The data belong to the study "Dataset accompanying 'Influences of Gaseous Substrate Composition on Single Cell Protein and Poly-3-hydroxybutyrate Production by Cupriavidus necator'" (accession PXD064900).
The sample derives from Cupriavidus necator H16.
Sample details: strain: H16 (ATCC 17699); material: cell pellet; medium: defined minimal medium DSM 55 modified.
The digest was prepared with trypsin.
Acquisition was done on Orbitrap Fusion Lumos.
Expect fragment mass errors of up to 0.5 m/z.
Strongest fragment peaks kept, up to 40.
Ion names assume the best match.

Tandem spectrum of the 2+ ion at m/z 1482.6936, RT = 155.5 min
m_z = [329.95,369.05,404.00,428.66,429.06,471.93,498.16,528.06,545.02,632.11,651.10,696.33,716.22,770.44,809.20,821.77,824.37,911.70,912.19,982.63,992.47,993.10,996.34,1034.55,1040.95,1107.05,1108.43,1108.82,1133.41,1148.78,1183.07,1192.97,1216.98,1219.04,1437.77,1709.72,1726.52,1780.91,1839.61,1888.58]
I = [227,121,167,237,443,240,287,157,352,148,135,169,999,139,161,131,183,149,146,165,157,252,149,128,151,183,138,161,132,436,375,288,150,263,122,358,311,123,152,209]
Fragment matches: y7 (716.22); y16 (1726.52); y17 +L (1839.61); y19^2+ +VE (1034.55); b10 (996.34); b11-17 (1108.43)
Matches:
1. (pyro)-QGDNAPM(ox)ALVELVDRPEITEAPAEEAAE - low